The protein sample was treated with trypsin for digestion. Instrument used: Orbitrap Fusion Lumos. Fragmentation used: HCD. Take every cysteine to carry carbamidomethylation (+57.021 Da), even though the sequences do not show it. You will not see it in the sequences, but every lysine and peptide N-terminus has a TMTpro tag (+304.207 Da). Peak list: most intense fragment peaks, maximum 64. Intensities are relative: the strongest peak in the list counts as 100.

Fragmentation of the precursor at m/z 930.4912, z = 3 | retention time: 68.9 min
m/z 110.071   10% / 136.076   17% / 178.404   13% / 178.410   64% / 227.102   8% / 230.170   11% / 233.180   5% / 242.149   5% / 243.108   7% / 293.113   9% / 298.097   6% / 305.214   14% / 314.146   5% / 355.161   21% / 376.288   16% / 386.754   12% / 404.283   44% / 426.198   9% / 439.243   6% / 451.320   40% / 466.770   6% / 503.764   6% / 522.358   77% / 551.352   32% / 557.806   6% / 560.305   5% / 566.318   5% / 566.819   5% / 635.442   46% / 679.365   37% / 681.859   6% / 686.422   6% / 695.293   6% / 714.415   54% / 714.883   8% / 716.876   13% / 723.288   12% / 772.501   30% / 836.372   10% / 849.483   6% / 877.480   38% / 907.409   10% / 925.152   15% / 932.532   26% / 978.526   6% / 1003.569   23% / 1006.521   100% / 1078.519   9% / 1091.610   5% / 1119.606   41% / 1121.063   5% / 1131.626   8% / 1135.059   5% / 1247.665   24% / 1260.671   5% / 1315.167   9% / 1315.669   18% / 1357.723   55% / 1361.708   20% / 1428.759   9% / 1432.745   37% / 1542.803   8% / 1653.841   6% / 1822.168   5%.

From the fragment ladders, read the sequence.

Precursor m/z 930.4912, charge 3+, neutral mass 2788.452 Da.

In the y series, reading runs from the C-terminus and begins at water plus a proton (19.018):
y1 451.320: +432.302 = K(+304.21)
y2 522.358: +71.038 = A
y3 635.442: +113.084 = L/I
y4 772.501: +137.059 = H
y5 932.532: +160.031 = C(+57.02)
y6 1003.569: +71.037 = A
y7 1131.626: +128.057 = Q
y8 1260.671: +129.045 = E
y9 1357.723: +97.052 = P
y10 1428.759: +71.036 = A
y11 1542.803: +114.044 = N
Subtracting the last y ion from MH+: 1246.66 = a gap (residues unknown)

b-ion series, N-terminus onward, starting at 1.007 (a proton):
b1 404.283: +403.276 = V with the terminal +304.21
b2 551.352: +147.069 = F
b3 714.415: +163.063 = Y
b4 877.480: +163.065 = Y
b5 1006.521: +129.041 = E
b6 1119.606: +113.085 = L/I
b7 1247.665: +128.059 = Q
b8 1361.708: +114.043 = N
b9 1432.745: +71.037 = A

Assigned peptide VFYYEIQNAPEQACHLAK, theoretical mass 2788.450 Da. The mass differences alone cannot distinguish L from I.

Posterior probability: 0.99
Labelled peaks: 1006.521 b5, 522.358 y2, 1357.723 y9, 714.415 b3, 635.442 y3, 404.283 b1, 1119.606 b6, 451.320 y1, 877.480 b4, 1432.745 b9, 679.365 y9++, 551.352 b2, 772.501 y4, 932.532 y5, 1247.665 b7, 1003.569 y6, 355.161 PEQ internal, 1361.708 b8, 136.076 imm. Y, 376.288 a1, 305.214 intact tag, 723.288 PEQACH internal, 386.754 y4++, 110.071 imm. H, 1428.759 y10, 293.113 YE internal, 426.198 APEQ internal, 714.883 y10++, 1542.803 y11, 227.102 PE internal, 1131.626 y7, 243.108 QN internal, 1653.841 y12-NH3, 978.526 a5, 557.806 y7-NH3++, 849.483 a4, 466.770 y5++, 298.097 CH internal, 686.422 a3, 242.149 IQ internal, 1260.671 y8, 1091.610 a6, 566.819 y7++ 13C, 314.146 QNA internal, 566.318 y7++